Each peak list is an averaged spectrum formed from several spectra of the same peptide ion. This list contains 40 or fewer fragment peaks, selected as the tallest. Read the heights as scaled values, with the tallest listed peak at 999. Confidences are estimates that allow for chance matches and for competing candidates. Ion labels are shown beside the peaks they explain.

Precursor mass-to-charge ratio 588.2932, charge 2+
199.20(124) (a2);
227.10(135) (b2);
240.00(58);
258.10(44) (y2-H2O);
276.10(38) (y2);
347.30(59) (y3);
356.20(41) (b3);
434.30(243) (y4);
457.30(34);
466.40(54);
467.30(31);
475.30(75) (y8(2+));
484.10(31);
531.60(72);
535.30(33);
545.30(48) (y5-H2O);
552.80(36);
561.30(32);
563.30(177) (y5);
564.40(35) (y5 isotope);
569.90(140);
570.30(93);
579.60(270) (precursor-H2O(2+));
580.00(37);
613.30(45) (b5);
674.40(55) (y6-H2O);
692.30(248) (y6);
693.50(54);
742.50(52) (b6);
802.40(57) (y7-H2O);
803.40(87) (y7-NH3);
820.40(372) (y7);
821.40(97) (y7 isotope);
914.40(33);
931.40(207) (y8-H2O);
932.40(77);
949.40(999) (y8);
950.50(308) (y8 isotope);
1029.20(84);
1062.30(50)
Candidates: {"LLEQEESAEK": "near certain, 99%"}
Elemental formula: C49H82N12O21; Matched intensity: 80%; Protein's organism: Schizosaccharomyces pombe; Stretches of unproven order: E9-K10

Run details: organism=Schizosaccharomyces pombe. Which fragmentation method? CID. Fragment tolerance: 0.5 m/z.